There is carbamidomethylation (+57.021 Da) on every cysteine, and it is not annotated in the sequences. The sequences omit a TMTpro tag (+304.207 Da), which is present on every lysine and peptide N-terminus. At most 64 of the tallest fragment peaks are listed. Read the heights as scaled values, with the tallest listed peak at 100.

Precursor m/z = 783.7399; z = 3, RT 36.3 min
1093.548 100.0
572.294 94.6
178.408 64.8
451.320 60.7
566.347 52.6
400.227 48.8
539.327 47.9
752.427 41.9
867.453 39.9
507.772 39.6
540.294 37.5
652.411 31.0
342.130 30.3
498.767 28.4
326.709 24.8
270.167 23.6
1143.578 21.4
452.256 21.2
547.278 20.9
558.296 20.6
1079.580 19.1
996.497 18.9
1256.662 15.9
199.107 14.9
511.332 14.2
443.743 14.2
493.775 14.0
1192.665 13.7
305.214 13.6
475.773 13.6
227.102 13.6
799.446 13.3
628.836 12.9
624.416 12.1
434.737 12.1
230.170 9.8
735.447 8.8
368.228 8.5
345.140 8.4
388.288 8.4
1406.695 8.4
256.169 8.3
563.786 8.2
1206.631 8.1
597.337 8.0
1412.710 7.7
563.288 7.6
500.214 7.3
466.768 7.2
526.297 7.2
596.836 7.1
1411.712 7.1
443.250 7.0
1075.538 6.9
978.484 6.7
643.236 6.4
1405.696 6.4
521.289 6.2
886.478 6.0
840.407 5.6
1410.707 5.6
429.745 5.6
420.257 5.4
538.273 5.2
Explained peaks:
451.32: y1+
566.35: y2+
752.43: y3+
867.45: y4+
996.50: y5+
1093.55: y6+
547.28: y6++
1206.63: y7+
539.33: b2+
270.17: b2++
652.41: b3+
326.71: b3++
799.45: b4+
400.23: b4++
886.48: b5+
443.74: b5++
507.77: b6++
1143.58: b7+
572.29: b7++
1256.66: b8+
628.84: b8++
978.48: y5-H2O+
1075.54: y6-H2O+
538.27: y6-H2O++
840.41: y11-H2O++
735.45: b4-CH4SO+
434.74: b5-H2O++
498.77: b6-H2O++
1079.58: b7-CH4SO+
563.29: b7-H2O++
1192.67: b8-CH4SO+
511.33: a2+
624.42: a3+
199.11: int. PE-CO
227.10: int. PE
342.13: int. PED
345.14: int. SQE
643.24: int. PEDWD
305.21: whole tag
563.79: b7-H2O++ 13C
Peptide candidates:
#1 PHLM[+15.9949]SQELPEDWDK	near certain, 99%
Calculated monoisotopic mass: 2348.1968 Da
Error: +0.5 ppm
Explained intensity: 76%
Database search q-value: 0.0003
Residues whose order the peaks leave open: P1-H2

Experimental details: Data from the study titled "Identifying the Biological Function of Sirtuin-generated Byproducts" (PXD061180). Sample origin: Homo sapiens. Sample conditions: strain: HCT116; material: cell lysate; extract: soluble fraction after 48-58 °C heat gradient; multiplexed treatments: water control, O-acetyl-ADP-ribose, ADP-ribose, nicotinamide, NAD, AMP (1 mM each). The protease used was trypsin. Recorded with HCD fragmentation (instrument: Orbitrap Fusion Lumos).